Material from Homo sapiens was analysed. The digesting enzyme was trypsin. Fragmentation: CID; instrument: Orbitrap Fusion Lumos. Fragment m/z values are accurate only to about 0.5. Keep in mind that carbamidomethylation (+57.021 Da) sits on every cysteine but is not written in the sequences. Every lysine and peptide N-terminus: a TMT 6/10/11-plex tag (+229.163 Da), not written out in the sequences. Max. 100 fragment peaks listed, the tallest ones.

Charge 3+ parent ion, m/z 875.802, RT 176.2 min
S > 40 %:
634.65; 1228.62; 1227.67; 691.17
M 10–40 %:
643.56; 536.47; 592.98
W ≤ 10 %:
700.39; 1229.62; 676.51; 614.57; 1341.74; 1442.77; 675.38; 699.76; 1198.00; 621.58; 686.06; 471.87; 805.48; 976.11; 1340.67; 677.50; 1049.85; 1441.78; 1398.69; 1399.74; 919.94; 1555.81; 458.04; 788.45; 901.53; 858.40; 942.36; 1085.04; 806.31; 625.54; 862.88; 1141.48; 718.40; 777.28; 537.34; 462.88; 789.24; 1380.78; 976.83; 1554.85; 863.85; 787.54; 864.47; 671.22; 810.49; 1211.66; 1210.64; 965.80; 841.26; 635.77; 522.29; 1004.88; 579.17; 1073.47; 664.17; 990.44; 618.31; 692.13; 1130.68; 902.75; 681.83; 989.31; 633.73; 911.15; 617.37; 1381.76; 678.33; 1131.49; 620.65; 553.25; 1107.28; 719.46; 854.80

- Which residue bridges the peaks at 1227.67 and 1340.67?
  Subtraction gives 113.00, which matches the residue mass of leucine or isoleucine (L/I) (113.08).

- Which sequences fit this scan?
  SAQTTSHELTIPNDLIGCIIGR
Chance of being right: 99%

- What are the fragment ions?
  b(7)(2+) = 471.87, b(8)(2+) = 536.47, b(9)(2+) = 592.98, y(11)(2+) = 614.57, b(10)(2+) = 643.56, y(6) = 675.38, b(11)-18(2+) = 691.17, b(11)(2+) = 699.76, y(8) = 901.53, b(7) = 942.36, b(16)(2+) = 976.11, b(18)(2+) = 1085.04, y(11) = 1227.67, y(12) = 1340.67, b(11) = 1398.69, b(11) isotope = 1399.74, y(13) = 1441.78

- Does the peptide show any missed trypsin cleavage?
  No, none.

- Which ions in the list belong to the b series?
  b7, b8, b9, b10, b11, b16 and b18.

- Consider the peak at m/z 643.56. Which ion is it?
  The peak at m/z 643.56 belongs to b(10)(2+), i.e. the first 10 residues (SAQTTSHELT), charge 2+.